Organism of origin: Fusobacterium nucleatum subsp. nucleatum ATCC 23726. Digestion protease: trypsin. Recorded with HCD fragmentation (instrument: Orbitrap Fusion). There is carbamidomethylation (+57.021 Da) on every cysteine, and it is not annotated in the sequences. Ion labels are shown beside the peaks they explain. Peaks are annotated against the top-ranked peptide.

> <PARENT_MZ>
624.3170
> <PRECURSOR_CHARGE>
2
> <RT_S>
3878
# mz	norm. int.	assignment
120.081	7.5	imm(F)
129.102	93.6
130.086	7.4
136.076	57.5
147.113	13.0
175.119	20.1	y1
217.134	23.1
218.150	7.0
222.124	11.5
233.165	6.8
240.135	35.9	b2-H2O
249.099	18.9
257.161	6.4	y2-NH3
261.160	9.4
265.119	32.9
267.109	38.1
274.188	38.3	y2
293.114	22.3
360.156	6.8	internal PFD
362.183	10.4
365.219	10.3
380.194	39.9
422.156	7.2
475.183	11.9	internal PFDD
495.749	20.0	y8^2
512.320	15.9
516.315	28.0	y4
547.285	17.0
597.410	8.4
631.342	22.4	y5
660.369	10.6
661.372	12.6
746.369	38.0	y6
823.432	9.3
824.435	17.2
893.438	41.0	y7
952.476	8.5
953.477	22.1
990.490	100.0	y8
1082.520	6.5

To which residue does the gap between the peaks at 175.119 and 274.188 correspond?
The two peaks differ by 99.069; this matches valine (V), residue mass 99.068.

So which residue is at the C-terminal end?
It is arginine (R).

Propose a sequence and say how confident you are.
1. EKPFDDIEVR, probability 99%
Looks chimeric with: YEEYLSGEVR, charge 2, m/z 622.79; its peaks: b2 293.114, b3 422.156, y5 547.285, y6 660.369, y7 823.432, y8 952.476